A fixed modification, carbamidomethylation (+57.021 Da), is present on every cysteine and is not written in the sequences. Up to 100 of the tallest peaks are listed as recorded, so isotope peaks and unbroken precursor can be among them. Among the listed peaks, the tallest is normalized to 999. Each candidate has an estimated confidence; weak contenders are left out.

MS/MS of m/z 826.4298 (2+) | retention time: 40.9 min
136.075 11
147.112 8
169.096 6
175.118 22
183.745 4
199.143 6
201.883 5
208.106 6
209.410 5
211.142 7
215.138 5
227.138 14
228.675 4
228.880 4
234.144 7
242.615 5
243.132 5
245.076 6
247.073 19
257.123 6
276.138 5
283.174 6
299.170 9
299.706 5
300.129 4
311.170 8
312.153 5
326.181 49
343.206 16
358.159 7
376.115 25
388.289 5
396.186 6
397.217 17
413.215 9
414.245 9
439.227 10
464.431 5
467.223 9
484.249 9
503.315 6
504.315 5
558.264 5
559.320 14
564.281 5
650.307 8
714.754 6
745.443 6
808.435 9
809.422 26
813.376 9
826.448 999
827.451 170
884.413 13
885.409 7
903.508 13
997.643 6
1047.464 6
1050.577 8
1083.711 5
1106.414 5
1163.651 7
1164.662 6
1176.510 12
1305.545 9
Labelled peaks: 147.112 y(1) +K, 388.289 y(3) +LK, 503.315 y(4) +D, 745.443 y(6) +IE, 903.508 y(8) +SA, 1050.577 y(9) +F, 1163.651 y(10) +L, 247.073 b(2) +MD, 376.115 b(3) +E, 1164.662 y(10) 13C
Best candidate: MDEILFSAIEDLKK
ID confidence: high
Modifications: none | Chemical formula: C74H122N16O24S | Calculated monoisotopic mass: 1650.8539 Da | Mass error: -5.3 ppm | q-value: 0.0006 | Protein: histidine kinase (Fjoh_2734, A5FGB2) | Residues: 309-322 | Protein's organism: Flavobacterium johnsoniae

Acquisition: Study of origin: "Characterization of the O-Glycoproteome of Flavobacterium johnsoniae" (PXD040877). The analysed material came from Flavobacterium johnsoniae UW101. Sample conditions: strain: UW101; material: soluble fraction; extract: SDS-PAGE gel bands, trypsin digest. Peptides were produced with trypsin as the protease. These spectra were measured on Orbitrap Fusion Lumos.